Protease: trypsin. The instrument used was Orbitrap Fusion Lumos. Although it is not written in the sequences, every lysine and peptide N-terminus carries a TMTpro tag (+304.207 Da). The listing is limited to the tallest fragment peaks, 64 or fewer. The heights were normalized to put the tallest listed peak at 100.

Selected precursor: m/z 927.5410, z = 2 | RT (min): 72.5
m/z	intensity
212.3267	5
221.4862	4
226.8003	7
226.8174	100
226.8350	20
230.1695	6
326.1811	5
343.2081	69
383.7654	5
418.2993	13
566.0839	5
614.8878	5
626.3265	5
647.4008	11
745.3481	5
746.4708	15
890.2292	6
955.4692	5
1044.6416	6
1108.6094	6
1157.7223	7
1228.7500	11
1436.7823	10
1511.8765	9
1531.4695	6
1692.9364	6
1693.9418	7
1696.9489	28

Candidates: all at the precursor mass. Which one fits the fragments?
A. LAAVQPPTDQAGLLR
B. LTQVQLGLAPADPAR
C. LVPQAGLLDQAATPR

The answer is B, LTQVQLGLAPADPAR. Tally of matched b and y ions: 2 for A, 11 for B and 2 for C.

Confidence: almost certain
Peak assignments: y3-17 (326.1811) | y3 (343.2081) | b1 (418.2993) | y6 (626.3265) | b3 (647.4008) | b4 (746.4708) | b7 (1044.6416) | y11 (1108.6094) | b8 (1157.7223) | b9 (1228.7500) | y14 (1436.7823) | b12 (1511.8765)